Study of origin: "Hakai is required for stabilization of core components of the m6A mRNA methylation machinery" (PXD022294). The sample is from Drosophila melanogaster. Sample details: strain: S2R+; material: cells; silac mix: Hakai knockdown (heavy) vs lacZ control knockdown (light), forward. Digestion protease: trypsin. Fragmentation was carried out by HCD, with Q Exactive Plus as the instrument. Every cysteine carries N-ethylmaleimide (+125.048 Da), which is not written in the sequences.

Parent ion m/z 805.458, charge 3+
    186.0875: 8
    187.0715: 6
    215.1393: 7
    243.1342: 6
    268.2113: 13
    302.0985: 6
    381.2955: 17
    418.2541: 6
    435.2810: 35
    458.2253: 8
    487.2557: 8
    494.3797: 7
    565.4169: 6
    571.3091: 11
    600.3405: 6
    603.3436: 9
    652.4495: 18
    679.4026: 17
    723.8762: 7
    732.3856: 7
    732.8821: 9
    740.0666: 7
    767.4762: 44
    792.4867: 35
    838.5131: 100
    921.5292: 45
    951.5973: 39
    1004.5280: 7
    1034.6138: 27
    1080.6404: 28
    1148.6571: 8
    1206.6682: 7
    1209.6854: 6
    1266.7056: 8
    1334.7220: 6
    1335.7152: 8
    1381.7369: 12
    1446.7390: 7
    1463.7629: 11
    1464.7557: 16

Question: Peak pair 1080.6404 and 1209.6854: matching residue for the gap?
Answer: A residue mass of 129.0426, that of glutamate (E), matches the observed gap of 129.0450.

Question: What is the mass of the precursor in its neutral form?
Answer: Neutral mass = 3 × (m/z − 1.00728) = 2413.352 Da.

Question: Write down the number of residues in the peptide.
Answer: A total of 22 residues.

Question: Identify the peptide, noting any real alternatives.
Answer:
1. K[+8.0142]GQLPFIELNGEEIADSAIIIK[+8.0142] (confidence 99%)

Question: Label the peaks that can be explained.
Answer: 186.09 -> int(GQ), 187.07 -> int(GE), 215.14 -> int(IE-CO), 243.13 -> int(IE), 268.21 -> y2, 381.30 -> y3, 418.25 -> b4-NH3, 435.28 -> b4, 487.26 -> int(PFIE), 494.38 -> y4, 565.42 -> y5, 600.34 -> int(PFIEL), 603.34 -> b11(2+), 652.45 -> y6, 679.40 -> b6, 723.88 -> b13-NH3(2+), 732.39 -> b13(2+), 732.88 -> b13(2+)+i, 767.48 -> y7, 792.49 -> b7, 838.51 -> y8, 921.53 -> b8, 951.60 -> y9, 1034.61 -> b9, 1080.64 -> y10, 1148.66 -> b10, 1209.69 -> y11, 1266.71 -> y12, 1334.72 -> b12, 1335.72 -> b12+i, 1446.74 -> b13-NH3, 1463.76 -> b13, 1464.76 -> b13+i

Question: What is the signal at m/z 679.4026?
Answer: The ion b6 gives the peak at m/z 679.4026; it corresponds to the first 6 residues (KGQLPF), charge 1+.

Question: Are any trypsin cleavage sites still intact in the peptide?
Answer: No site was missed.

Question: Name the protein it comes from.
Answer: Failed axon connections (fax, Q95RI5), residues 151 to 172 (shared; other genes: 1).

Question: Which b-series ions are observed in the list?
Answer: b4, b6, b7, b8, b9, b10, b11, b12 and b13.